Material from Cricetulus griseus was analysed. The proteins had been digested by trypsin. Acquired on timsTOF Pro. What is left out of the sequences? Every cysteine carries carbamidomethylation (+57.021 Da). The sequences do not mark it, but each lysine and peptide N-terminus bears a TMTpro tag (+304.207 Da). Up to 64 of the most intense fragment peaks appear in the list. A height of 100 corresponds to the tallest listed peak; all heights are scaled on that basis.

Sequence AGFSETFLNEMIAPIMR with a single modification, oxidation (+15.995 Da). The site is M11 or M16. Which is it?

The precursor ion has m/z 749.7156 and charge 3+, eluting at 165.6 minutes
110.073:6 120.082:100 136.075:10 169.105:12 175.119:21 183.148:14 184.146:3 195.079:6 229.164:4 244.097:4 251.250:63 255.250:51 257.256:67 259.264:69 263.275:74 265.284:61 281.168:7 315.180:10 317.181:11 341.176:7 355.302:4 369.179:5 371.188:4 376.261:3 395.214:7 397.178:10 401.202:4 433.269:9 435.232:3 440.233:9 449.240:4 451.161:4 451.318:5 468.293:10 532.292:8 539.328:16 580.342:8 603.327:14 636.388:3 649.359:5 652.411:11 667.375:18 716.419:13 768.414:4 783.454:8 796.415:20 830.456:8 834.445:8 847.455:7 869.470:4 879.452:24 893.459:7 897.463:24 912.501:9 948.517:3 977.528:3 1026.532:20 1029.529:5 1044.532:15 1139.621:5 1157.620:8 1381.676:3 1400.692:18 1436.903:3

y4 at 532.292, y5 at 603.327 and y6 at 716.419 will fit M16 but will not fit M11. It sits on M16: AGFSETFLNEMIAPIM[Oxidation]R.

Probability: 0.99
Peak annotations: imm(F) (120.08) | y1 (175.12) | b2 (433.27) | y3 (435.23) | y4-CH4SO (468.29) | y4 (532.29) | y5-CH4SO (539.33) | b3 (580.34) | y5 (603.33) | b4-H2O (649.36) | y6-CH4SO (652.41) | b4 (667.38) | y6 (716.42) | y7-CH4SO (783.45) | b5 (796.42) | y7 (847.46) | a6 (869.47) | b6-H2O (879.45) | b6 (897.46) | y8-CH4SO (912.50) | b7-H2O (1026.53) | b7 (1044.53) | b8-H2O (1139.62) | b8 (1157.62) | b10 (1400.69)